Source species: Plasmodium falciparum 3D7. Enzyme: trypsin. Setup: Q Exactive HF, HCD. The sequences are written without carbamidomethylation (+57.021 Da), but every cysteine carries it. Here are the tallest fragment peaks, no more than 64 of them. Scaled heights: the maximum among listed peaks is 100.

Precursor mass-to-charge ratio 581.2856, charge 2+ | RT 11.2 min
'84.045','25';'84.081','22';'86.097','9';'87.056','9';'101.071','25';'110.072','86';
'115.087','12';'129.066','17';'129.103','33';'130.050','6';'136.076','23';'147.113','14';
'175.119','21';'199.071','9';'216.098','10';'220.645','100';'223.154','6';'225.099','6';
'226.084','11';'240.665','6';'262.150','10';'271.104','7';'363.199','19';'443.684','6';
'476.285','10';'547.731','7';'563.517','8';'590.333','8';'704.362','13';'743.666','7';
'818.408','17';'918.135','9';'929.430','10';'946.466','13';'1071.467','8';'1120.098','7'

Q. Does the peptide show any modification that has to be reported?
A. Nope.

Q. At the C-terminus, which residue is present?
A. R, arginine.

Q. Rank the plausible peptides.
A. TNQNNNITSR [high]

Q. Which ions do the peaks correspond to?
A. {"y1": 175.119, "y2": 262.150, "y3": 363.199, "y4": 476.285, "y5": 590.333, "y6": 704.362, "y7": 818.408, "y8": 946.466, "b2": 216.098, "y8-NH3": 929.430, "b2-NH3": 199.071, "immonium Q-NH3": 84.045, "immonium L/I": 86.097, "immonium N": 87.056, "immonium Q": 101.071}